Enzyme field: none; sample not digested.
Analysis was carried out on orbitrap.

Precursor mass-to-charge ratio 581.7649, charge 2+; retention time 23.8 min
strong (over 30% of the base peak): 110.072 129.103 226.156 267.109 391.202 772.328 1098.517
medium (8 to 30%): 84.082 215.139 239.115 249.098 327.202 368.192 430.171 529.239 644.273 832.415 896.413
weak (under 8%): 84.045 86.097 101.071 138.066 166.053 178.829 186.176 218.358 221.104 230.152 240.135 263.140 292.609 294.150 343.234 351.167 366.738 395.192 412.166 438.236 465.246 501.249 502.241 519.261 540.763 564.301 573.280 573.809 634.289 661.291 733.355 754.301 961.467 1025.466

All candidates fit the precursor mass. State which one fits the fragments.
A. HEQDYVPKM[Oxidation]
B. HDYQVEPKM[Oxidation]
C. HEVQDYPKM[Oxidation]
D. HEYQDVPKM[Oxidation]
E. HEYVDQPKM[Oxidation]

Answer: E
b and y ion matches: 7 for A, 5 for B, 7 for C, 9 for D and 13 for E.

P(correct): 99%
Fragment matches: 84.045 (imm(E-18)); 84.082 (imm(K-17)); 101.071 (imm(Q)); 110.072 (imm(H)); 166.053 (y1); 226.156 (internal PK); 230.152 (y2-64); 239.115 (a2); 249.098 (b2-18); 263.140 (internal YV); 267.109 (b2); 294.150 (y2); 327.202 (y3-64); 391.202 (y3); 412.166 (b3-18); 430.171 (b3); 501.249 (y4-18); 502.241 (y4-17); 519.261 (y4); 529.239 (b4); 634.289 (y5); 644.273 (b5); 733.355 (y6); 772.328 (b6); 896.413 (y7); 961.467 (y8-64); 1025.466 (y8)